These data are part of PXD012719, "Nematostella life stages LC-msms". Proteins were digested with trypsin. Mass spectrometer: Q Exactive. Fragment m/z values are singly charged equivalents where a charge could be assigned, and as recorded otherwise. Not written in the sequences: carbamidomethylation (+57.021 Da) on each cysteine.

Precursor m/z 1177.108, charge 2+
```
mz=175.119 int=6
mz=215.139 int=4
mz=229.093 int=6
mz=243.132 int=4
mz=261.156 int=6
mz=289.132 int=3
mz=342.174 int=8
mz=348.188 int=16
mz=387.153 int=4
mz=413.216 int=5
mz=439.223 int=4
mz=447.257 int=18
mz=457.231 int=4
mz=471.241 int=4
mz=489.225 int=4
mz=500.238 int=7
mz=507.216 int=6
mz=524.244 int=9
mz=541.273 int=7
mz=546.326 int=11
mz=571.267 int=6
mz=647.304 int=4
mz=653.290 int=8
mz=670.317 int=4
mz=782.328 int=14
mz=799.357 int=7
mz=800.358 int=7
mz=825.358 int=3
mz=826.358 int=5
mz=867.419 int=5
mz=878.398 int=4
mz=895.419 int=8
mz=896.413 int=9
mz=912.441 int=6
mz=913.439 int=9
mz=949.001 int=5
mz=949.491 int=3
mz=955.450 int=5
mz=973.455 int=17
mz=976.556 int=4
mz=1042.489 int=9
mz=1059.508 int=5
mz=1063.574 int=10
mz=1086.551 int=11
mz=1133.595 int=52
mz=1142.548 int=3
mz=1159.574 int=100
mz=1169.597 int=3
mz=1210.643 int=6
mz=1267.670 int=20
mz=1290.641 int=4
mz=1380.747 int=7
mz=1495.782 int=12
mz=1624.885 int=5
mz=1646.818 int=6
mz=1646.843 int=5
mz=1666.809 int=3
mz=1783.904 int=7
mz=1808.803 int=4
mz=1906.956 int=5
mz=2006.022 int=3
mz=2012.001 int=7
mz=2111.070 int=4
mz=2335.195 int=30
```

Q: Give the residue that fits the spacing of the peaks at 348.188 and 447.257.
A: Peak-to-peak difference 99.069; matches valine (V), residue mass 99.068.

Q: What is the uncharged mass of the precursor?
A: M = (m/z − 1.00728) × 2 = 2352.201 Da.

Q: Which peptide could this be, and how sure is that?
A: ELVDLCKDIGFSGPYLVVSNK
P(correct): 99%

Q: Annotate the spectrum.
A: 261.156 -> y(2)+ | 348.188 -> y(3)+ | 447.257 -> y(4)+ | 546.326 -> y(5)+ | 976.556 -> y(9)+ | 1063.574 -> y(10)+ | 1210.643 -> y(11)+ | 1267.670 -> y(12)+ | 1380.747 -> y(13)+ | 1495.782 -> y(14)+ | 1783.904 -> y(16)+ | 949.001 -> y(17)++ | 2012.001 -> y(18)+ | 2111.070 -> y(19)+ | 243.132 -> b(2)+ | 457.231 -> b(4)+ | 973.455 -> b(8)+ | 1086.551 -> b(9)+ | 1290.641 -> b(11)+ | 1906.956 -> b(17)+ | 2006.022 -> b(18)+ | 439.223 -> b(4)-H2O+ | 955.450 -> b(8)-H2O+ | 215.139 -> a(2)+